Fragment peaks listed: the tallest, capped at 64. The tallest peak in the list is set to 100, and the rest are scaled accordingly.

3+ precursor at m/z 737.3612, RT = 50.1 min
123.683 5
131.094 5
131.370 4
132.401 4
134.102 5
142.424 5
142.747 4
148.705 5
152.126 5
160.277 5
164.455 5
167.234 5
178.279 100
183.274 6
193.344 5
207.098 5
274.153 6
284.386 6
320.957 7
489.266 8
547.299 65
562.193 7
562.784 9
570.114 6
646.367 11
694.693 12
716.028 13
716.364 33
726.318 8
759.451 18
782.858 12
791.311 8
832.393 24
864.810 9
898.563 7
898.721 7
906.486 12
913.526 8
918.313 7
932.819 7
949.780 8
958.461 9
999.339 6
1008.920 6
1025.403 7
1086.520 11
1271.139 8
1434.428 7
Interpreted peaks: 274.153 -> y5^2+ | 489.266 -> y9^2+ | 547.299 -> y5 | 562.784 -> y10^2+ | 646.367 -> y6 | 716.028 -> p-CH4SO^3+ | 716.364 -> p-CH4SO^3+ isotope | 726.318 -> b13^2+ | 759.451 -> y7 | 782.858 -> b14^2+ | 832.393 -> b15^2+ | 906.486 -> y8 | 913.526 -> y9-CH4SO | 958.461 -> b8 | 1086.520 -> b10
Assignment: ERQEQSLSGAM(ox)AM(ox)LVPFGAR (probable)
Chemical formula: C92H152N28O31S2 | Error: -0.1 ppm | Explained intensity: 45% | Source protein: Toxin YqcG (yqcG, P45942) | Protein positions: 381-400 | Species: Bacillus subtilis | Order taken from the database: E1-S8, G9-A10, P16-R20

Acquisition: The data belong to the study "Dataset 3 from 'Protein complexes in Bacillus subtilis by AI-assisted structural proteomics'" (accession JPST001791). The origin of the sample is Bacillus subtilis subsp. subtilis str. 168. Recorded for this sample: strain: 168; material: cells, soluble proteome; treatment: in-cell crosslinking with DSSO; extract: crosslinked peptides enriched by cation exchange and size exclusion chromatography. The protease here was trypsin. For these measurements the instrument was Orbitrap Fusion Lumos.